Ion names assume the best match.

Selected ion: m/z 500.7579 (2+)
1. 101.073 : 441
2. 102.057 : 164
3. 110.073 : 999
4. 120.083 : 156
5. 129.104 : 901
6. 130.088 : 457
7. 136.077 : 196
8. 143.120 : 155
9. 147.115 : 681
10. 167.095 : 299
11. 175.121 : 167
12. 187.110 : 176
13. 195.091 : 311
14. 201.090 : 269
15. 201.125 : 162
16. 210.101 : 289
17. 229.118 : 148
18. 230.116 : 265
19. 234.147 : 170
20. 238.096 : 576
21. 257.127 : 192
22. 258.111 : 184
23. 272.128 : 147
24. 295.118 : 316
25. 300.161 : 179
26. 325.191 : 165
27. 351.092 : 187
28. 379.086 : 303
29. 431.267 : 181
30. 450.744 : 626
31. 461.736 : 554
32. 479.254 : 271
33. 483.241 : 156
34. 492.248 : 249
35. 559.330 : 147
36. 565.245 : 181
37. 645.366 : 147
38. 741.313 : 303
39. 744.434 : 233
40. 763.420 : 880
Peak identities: 147.115 y_1 +K; 431.267 y_4 +GNI; 559.330 y_5 +Q; 763.420 y_7 +GF; 450.744 y_8²⁺ +H; 238.096 b_2 +(carb)-GH; 295.118 b_3 +G; 741.313 b_7; 129.104 y_1-H2O; 130.088 y_1-NH3; 210.101 a_2; 492.248 precursor-NH3²⁺; 167.095 int. HG-CO; 195.091 int. HG; 101.073 Imm-Q; 110.073 Imm-H; 120.083 Imm-F
Possible sequences: {"(carb)-GHGFQGNIK": 0.80, "other": 0.20}

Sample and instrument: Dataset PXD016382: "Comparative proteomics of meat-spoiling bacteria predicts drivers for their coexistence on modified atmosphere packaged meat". Recorded for this sample: material: bacterial cells; medium: meat simulation medium; time: exponential growth phase. Cleaved with trypsin. MS instrument: Q Exactive HF-X | fragmentation: HCD.